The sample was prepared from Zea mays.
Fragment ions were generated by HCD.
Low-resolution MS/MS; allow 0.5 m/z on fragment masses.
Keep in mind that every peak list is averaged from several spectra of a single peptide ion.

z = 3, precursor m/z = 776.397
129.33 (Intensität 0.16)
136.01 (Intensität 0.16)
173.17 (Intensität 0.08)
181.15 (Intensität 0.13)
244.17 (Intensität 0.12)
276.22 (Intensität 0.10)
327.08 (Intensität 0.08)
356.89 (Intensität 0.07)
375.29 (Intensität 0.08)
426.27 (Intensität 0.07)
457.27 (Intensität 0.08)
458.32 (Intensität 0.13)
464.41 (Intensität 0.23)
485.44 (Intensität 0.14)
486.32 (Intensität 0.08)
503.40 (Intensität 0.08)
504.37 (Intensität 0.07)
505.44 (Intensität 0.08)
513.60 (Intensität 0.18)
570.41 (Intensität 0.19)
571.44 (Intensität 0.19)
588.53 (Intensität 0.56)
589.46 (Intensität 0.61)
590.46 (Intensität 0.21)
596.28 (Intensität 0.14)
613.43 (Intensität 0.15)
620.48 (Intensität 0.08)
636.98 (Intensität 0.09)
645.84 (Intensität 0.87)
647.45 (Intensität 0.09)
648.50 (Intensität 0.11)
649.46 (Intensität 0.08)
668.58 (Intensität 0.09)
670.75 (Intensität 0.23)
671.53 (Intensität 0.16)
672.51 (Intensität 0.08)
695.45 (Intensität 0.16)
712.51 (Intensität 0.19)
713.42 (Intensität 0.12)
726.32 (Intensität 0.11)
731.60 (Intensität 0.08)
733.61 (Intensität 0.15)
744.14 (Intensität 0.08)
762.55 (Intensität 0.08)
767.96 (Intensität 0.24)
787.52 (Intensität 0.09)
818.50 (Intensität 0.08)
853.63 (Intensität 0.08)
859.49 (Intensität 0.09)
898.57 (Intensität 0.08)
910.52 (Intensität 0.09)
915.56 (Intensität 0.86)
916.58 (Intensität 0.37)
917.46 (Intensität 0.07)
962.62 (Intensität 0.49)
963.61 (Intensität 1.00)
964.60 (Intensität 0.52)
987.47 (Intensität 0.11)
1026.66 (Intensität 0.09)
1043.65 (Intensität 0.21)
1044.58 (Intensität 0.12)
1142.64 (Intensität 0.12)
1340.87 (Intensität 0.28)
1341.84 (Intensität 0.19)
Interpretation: PSDNAQVFQPTVQPSYRPAPK [0.99]
Theoretical neutral mass: 2326.1706 Da
Share of listed intensity explained: 33%
Marked peaks:
  244.17 y2
  731.60 y6
  818.50 y7
  915.56 y8
  458.32 y8^2
  1043.65 y9
  1142.64 y10
  1340.87 y12
  485.44 b5
  613.43 b6
  712.51 b7
  356.89 b7^2
  859.49 b8
  987.47 b9
  898.57 y8-NH3
  1026.66 y9-NH3
  596.28 b6-NH3
  695.45 b7-NH3
  457.27 a5
  136.01 Imm-Y
  916.58 y8 iso1
  1044.58 y9 iso1
  1341.84 y12 iso1